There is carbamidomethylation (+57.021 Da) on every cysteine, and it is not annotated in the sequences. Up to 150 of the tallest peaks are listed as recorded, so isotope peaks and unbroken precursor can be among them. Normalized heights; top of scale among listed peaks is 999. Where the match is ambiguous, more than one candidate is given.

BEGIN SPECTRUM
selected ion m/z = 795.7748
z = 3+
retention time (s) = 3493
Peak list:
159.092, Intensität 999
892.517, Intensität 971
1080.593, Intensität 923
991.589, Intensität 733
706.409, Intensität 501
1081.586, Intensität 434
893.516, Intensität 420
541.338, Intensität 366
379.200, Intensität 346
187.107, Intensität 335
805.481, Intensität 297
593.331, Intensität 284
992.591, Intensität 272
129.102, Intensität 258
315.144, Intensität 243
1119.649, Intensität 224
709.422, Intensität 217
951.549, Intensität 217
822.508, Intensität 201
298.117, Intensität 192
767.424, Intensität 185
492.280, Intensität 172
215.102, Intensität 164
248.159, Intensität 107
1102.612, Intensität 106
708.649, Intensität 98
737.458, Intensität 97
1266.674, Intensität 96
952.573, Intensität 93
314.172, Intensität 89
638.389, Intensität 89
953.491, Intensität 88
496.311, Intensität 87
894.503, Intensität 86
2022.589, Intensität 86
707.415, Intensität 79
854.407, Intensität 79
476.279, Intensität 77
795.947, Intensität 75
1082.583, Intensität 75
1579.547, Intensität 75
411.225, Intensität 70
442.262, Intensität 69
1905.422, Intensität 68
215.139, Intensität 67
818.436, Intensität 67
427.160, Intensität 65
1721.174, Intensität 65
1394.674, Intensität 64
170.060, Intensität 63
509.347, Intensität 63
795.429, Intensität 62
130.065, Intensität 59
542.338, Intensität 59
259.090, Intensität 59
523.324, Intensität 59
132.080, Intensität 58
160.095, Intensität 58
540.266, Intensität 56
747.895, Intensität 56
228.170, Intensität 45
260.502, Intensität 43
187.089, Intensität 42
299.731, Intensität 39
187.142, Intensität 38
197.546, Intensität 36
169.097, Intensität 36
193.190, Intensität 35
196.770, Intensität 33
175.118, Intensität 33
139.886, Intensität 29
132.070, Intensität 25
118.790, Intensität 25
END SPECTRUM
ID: DVVKVPALEEWQVSVLTLMTK
Reliability: 99%
PTMs: none
Formula: C109H181N25O32S
Calculated monoisotopic mass: 2384.3025 Da
Precursor mass error: +0.0 ppm
Explained intensity: 77%
Backbone bonds with an ion: 18 of 20
From protein: Ret finger protein-like 4B (RFPL4B, Q6ZWI9)
Position in protein: 54-74
Annotated peaks:
y1-H2O: 129.102
imm. W: 159.092
imm. W iso1: 160.095
PA internal: 169.097
a2: 187.107
LT-CO internal: 187.142
b2: 215.102
LT internal: 215.139
VK internal: 228.170
y2: 248.159
EE internal: 259.090
b3: 314.172
WQ internal: 315.144
y3: 379.200
PALE internal: 411.225
b4: 442.262
b9^2: 476.279
y4: 492.280
b5-H2O: 523.324
PALEE internal: 540.266
b5: 541.338
b5 iso1: 542.338
y5: 593.331
b6: 638.389
y6: 706.409
y6 iso1: 707.415
b7: 709.422
y7: 805.481
b8: 822.508
y8: 892.517
y8 iso1: 893.516
b9: 951.549
y9: 991.589
y9 iso1: 992.591
b10: 1080.593
y10-NH3: 1102.612
y10: 1119.649
b11: 1266.674

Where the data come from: The sample was sourced from Homo sapiens. Enzymatic digestion was performed using trypsin. Fragmentation was carried out by HCD.